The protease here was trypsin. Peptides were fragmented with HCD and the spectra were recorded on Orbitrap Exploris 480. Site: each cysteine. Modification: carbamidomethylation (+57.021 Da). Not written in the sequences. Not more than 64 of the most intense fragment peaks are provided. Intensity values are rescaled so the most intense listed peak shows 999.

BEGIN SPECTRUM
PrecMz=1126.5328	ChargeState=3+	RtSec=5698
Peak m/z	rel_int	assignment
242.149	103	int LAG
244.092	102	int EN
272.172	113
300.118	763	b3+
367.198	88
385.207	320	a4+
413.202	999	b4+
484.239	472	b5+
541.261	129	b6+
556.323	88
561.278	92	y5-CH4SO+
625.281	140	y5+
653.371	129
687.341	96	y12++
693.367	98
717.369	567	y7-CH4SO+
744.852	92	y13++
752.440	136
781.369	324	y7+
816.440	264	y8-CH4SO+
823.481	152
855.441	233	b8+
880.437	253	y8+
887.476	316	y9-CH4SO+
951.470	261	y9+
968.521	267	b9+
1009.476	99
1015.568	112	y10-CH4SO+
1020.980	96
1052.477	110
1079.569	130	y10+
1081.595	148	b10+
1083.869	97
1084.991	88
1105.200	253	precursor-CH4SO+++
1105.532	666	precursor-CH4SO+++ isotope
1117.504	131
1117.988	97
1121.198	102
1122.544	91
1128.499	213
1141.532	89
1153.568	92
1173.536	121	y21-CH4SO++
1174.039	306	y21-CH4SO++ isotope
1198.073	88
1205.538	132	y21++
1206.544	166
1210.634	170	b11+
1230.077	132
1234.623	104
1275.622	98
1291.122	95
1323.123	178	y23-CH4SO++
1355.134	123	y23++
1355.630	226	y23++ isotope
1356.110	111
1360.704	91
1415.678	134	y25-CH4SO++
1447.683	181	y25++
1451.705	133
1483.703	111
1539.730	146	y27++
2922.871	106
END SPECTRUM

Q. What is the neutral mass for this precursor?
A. 3376.577 Da, obtained as 3 × (m/z − 1.00728).

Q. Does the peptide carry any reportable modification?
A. Yes, it is modified: acetylation on the N-terminus, oxidation on M27 and oxidation on M29.

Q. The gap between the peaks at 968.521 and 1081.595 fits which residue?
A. With a residue mass of 113.084, leucine or isoleucine (L/I) matches the gap of 113.074.

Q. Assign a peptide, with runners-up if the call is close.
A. [+42.0106]-AADLAGKWILESSENFDDYMKAVGVGM[+15.9949]VM[+15.9949]R [99%]

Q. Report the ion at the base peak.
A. m/z 413.202, ion b4+, the first 4 residues (AADL), charge 1+.

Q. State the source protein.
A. Sodium/calcium exchanger regulatory protein 1 (C4N147, Doryteuthis pealeii), residues 2 to 31.

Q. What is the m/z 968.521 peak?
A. The ion observed at m/z 968.521 is b9+. It represents the first 9 residues (AADLAGKWI), charge 1+.